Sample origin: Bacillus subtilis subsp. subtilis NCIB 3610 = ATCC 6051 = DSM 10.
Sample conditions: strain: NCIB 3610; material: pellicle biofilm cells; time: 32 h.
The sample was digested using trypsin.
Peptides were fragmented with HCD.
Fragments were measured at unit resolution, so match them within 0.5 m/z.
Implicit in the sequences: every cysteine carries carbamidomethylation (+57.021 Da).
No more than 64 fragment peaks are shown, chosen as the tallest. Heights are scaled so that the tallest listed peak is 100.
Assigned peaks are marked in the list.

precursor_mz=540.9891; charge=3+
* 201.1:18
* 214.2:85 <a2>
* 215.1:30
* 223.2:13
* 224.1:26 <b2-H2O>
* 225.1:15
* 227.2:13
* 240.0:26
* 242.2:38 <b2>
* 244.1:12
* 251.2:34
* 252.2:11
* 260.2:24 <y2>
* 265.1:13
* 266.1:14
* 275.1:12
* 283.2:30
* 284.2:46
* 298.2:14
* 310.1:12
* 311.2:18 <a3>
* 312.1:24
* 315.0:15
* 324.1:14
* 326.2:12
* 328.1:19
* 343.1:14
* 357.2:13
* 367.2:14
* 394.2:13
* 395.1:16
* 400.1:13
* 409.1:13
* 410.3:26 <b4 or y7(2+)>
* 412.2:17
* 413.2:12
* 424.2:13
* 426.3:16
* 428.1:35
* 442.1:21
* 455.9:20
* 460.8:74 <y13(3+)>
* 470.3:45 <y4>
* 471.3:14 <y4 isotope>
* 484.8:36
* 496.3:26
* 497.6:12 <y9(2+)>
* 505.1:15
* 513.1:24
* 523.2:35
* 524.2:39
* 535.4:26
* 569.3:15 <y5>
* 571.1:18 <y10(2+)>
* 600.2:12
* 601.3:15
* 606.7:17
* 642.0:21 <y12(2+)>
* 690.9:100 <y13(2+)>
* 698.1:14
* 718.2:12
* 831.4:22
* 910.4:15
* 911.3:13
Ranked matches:
* QIPAAFSSHIVPILK: 99%
Mods: none
Calculated mass: 1619.9399 Da
Bond coverage: 7 of 14
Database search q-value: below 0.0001
Protein match: Multidrug transporter protein MdtP (mdtP, O32182)
Position in protein: 471-485
Species: Bacillus subtilis
Stretches of unproven order: Q1-I2, S7-I10, P12-I13, L14-K15